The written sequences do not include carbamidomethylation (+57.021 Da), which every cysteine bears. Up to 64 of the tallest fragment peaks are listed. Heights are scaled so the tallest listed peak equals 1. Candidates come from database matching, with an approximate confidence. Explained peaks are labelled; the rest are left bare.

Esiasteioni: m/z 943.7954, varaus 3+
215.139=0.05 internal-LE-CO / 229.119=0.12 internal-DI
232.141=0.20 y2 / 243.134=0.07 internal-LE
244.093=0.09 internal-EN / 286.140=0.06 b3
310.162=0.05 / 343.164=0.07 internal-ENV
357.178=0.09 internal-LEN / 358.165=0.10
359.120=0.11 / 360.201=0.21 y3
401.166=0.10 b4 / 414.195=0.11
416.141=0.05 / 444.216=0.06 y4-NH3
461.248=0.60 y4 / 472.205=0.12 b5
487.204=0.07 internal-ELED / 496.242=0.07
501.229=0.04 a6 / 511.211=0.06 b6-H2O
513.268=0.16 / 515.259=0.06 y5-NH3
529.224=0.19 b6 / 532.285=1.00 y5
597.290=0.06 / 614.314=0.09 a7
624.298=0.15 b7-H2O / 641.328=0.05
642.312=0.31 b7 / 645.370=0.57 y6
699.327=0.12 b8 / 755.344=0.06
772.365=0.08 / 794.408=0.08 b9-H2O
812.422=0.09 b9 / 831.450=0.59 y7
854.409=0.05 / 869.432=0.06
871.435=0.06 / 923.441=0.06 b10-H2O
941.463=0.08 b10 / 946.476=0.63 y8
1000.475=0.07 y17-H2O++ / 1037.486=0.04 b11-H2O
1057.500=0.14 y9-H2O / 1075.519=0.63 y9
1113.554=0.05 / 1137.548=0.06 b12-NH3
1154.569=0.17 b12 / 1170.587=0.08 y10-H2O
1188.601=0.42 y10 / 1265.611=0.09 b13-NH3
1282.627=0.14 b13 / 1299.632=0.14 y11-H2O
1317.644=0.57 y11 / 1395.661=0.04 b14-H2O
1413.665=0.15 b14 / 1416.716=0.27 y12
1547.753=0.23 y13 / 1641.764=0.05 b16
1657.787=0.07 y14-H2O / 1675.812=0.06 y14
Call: GDIDAGIGLENVQMVELEDWLATQGR - 0.99
Elemental formula: C121H193N33O43S
Calculated mass: 2828.3651 Da
Precursor error: -0.2 ppm
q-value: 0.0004
Protein's organism: Sordaria macrospora
Stretches of unproven order: G1-I3, N11-V12, G25-R26

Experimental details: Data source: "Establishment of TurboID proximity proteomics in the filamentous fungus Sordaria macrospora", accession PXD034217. Sample source (organism): Sordaria macrospora. Sample details: material: mycelium; medium: Sordaria Westergaard's medium with 50 nM biotin and 40 mg/L arginine; time: 4 days growth; treatment: biotin boost 10 µM, 30 min; extract: biotin affinity purification (Strep-Tactin). Cleaved with trypsin. The peptides were measured on Q Exactive HF. Fragment m/z values are singly charged equivalents where a charge could be assigned, and as recorded otherwise.